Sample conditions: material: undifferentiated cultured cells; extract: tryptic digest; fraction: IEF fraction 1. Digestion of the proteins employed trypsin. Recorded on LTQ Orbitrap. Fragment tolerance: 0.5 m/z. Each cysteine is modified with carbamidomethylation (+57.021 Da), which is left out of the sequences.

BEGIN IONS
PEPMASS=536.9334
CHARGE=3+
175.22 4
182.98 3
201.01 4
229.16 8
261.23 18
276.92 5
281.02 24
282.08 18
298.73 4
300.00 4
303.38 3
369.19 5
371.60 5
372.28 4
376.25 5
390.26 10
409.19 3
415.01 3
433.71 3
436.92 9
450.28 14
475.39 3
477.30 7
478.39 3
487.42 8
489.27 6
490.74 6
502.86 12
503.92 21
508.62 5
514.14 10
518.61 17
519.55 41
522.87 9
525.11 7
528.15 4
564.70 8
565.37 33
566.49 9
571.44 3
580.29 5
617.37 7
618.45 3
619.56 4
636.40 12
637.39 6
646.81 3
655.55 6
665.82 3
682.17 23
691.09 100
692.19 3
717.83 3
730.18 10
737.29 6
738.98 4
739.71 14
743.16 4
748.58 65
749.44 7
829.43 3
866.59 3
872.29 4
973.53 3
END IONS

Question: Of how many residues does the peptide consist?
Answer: Its length is 14 residues.

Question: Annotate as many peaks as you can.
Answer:
m/z 175.22: y1
m/z 229.16: b2
m/z 303.38: y2
m/z 372.28: b7++
m/z 433.71: y7++
m/z 436.92: b8++
m/z 450.28: y3
m/z 487.42: b9++
m/z 522.87: b10++
m/z 565.37: y4
m/z 566.49: y4 iso1
m/z 580.29: b11++
m/z 636.40: y5
m/z 637.39: y5 iso1
m/z 655.55: y11++
m/z 682.17: y12-H2O++
m/z 691.09: y12++
m/z 737.29: y6
m/z 748.58: y13++
m/z 866.59: y7
m/z 973.53: b9

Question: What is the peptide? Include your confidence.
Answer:
- IDADKVTETADFQR	99%

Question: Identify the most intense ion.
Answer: m/z 691.09 is labelled y12++, which refers to the last 12 residues (ADKVTETADFQR), charge 2+.